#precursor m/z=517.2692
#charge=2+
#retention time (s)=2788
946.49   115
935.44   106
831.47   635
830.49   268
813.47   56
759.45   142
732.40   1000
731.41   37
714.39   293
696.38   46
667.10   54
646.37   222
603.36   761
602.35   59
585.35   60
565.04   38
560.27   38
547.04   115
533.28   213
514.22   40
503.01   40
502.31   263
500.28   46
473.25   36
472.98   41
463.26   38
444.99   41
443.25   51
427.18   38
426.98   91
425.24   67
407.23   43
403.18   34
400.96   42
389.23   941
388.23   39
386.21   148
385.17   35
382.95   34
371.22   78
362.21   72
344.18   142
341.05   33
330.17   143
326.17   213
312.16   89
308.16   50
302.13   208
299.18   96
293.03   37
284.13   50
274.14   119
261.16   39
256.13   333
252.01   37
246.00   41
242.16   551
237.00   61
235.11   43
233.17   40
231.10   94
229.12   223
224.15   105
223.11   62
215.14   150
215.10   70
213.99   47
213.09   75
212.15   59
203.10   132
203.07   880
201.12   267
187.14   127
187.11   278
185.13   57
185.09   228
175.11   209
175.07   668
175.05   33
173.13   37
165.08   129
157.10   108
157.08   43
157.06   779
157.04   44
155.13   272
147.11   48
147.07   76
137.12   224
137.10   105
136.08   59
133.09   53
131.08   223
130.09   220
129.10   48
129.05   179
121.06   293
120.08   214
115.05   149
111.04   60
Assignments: immonium F 120.08, y1-18 137.12, y1 155.13, a2 175.07, DV-28 internal 187.11, TI-28 internal 187.14, VE-28 internal 201.12, b2 203.07, ET-28 internal 203.10, ET-18 internal 213.09, DV internal 215.10, TI internal 215.14, y2-18 224.15, VE internal 229.12, ET internal 231.10, IF-28 internal 233.17, FS internal 235.11, y2 242.16, IF internal 261.16, a3 274.14, b3-18 284.13, b3 302.13, VET-18 internal 312.16, ETI-18 internal 326.17, VET internal 330.17, ETI internal 344.18, TIF internal 362.21, y3-18 371.22, y3 389.23, y7-18(2+) 407.23, VETI internal 443.25, y4 502.31, b5-18 514.22, y5-18 585.35, y5 603.36, y6-18 714.39, y6 732.40, y7-18 813.47, y7 831.47, y8 946.49
Proposed sequence: SDVETIFSK(+8)
Est. probability: 0.99
Mods: a heavy SILAC label on K9; Calculated mass: 1032.5219 Da; Error: +1.9 ppm; Bond coverage: 8 of 8; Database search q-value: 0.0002; From protein: RNA-binding protein Raly (RALY, Q9UKM9); Observed mass: 1032.524 Da

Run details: Sample organism: Homo sapiens. Recorded for this sample: strain: HAP1; material: cells; dose: 5 µM; time: 4 hours; extract: diGly (ubiquitin remnant) peptide enrichment. Proteolysis: trypsin. Instrument: Q Exactive Plus (fragmentation by HCD).